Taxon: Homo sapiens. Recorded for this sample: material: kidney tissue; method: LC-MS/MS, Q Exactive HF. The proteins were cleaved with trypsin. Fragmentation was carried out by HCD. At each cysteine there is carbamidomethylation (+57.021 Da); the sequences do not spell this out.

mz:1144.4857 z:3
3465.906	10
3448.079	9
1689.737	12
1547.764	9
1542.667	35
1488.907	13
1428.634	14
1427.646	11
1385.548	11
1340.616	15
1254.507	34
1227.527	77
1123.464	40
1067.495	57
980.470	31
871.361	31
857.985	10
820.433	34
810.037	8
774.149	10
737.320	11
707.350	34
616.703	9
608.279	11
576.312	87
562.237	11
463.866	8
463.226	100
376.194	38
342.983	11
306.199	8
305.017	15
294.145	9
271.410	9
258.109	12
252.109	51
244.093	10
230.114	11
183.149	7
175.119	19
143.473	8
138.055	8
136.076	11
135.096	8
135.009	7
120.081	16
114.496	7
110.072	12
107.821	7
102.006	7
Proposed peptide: HNPSTAEEQEMMENLFDSLCSCLMLSSNR as its M+1 isotope
How sure: 0.85
Modified residues: only the fixed ones
Chemical formula: C138H220N40O52S5
Intensity explained: 78%
Backbone bonds with an ion: 19 of 28
Peak labels: 110.072 (immonium H), 120.081 (immonium F), 175.119 (y1), 230.114 (internal EQ-CO), 244.093 (internal EN), 252.109 (b2), 258.109 (internal EQ), 376.194 (y3), 463.226 (y4), 562.237 (b10(2+)), 576.312 (y5), 608.279 (b6), 707.350 (y6), 737.320 (b7), 820.433 (y7), 871.361 (b15(2+)), 980.470 (y8), 1067.495 (y9), 1123.464 (b10), 1227.527 (y10), 1254.507 (b11), 1340.616 (y11), 1385.548 (b12), 1427.646 (y12), 1542.667 (y13), 1689.737 (y14)